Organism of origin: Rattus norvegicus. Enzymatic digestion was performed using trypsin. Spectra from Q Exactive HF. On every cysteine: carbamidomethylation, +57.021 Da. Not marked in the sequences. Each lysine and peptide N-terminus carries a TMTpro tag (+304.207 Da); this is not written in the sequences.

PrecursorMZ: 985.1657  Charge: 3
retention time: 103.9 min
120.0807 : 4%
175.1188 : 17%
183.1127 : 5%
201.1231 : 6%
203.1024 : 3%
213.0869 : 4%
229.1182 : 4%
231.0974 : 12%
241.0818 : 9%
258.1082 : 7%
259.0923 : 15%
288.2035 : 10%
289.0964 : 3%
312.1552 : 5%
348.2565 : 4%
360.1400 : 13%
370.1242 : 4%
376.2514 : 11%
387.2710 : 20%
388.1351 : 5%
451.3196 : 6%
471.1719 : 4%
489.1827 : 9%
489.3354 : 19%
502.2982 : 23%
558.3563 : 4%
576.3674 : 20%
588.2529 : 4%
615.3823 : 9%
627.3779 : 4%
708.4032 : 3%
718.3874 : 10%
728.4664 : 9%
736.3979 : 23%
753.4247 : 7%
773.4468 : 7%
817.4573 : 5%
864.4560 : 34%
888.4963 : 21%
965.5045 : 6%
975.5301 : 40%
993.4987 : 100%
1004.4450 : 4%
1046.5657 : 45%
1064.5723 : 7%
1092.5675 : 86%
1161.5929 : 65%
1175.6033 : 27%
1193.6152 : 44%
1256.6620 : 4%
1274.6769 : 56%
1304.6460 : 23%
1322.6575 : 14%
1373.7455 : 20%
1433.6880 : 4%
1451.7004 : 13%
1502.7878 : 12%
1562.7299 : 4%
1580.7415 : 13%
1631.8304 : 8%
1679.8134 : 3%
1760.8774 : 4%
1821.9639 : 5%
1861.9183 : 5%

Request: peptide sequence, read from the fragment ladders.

The 3+ precursor at m/z 985.1657 corresponds to a neutral mass of 2952.475 Da.

y series, reading in from the C-terminus, initial value water plus a proton (19.018):
y1 175.1188: +156.1010 = R
y2 288.2035: +113.0847 = L/I
y3 387.2710: +99.0675 = V
y4 502.2982: +115.0272 = D
y5 615.3823: +113.0841 = L/I
y6 728.4664: +113.0841 = L/I
y7 888.4963: +160.0299 = C(+57.02)
y8 975.5301: +87.0338 = S
y9 1046.5657: +71.0356 = A
y10 1161.5929: +115.0272 = D
y11 1274.6769: +113.0840 = L/I
y12 1373.7455: +99.0686 = V
y13 1502.7878: +129.0423 = E
y14 1631.8304: +129.0426 = E
y15 1760.8774: +129.0470 = E
y16 1861.9183: +101.0409 = T
Spacing between the final y ion and MH+: 1091.56 = an unresolved gap

b ladder, read from the N-terminal end, beginning with a proton (1.007):
b1 376.2514: +375.2441 = A with the terminal +304.21
b2 489.3354: +113.0840 = L/I
b3 576.3674: +87.0320 = S
b4 736.3979: +160.0305 = C(+57.02)
b5 864.4560: +128.0581 = Q
b6 993.4987: +129.0427 = E
b7 1092.5675: +99.0688 = V
b8 1193.6152: +101.0477 = T
b9 1322.6575: +129.0423 = E
b10 1451.7004: +129.0429 = E
b11 1580.7415: +129.0411 = E
b12 1679.8134: +99.0719 = V

The peptide matched here is ALSCQEVTEEEVLDASCLLDVLR; its mass is calculated as 2952.474 Da. Telling L from I takes more than these masses.

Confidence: high, 99%
Fragment ions: 175.1188 = y1+, 183.1127 = int(LS-H2O), 201.1231 = int(LS), 203.1024 = int(TE-CO), 213.0869 = int(TE-H2O), 229.1182 = int(EV), 231.0974 = int(TE), 241.0818 = int(EE-H2O), 258.1082 = int(QE), 259.0923 = int(EE), 288.2035 = y2+, 289.0964 = int(CQ), 348.2565 = a1+, 360.1400 = int(TEE), 370.1242 = int(EEE-H2O), 376.2514 = b1+, 387.2710 = y3+, 388.1351 = int(EEE), 489.1827 = int(TEEE), 489.3354 = b2+, 502.2982 = y4+, 558.3563 = b3-H2O+, 576.3674 = b3+, 615.3823 = y5+, 708.4032 = a4+, 718.3874 = b4-H2O+, 728.4664 = y6+, 736.3979 = b4+, 864.4560 = b5+, 888.4963 = y7+, 965.5045 = a6+, 975.5301 = y8+, 993.4987 = b6+, 1046.5657 = y9+, 1064.5723 = a7+, 1092.5675 = b7+, 1161.5929 = y10+, 1175.6033 = b8-H2O+, 1193.6152 = b8+, 1256.6620 = y11-H2O+, 1274.6769 = y11+, 1304.6460 = b9-H2O+, 1322.6575 = b9+, 1373.7455 = y12+, 1433.6880 = b10-H2O+, 1451.7004 = b10+, 1502.7878 = y13+, 1562.7299 = b11-H2O+, 1580.7415 = b11+, 1631.8304 = y14+, 1679.8134 = b12+, 1760.8774 = y15+, 1861.9183 = y16+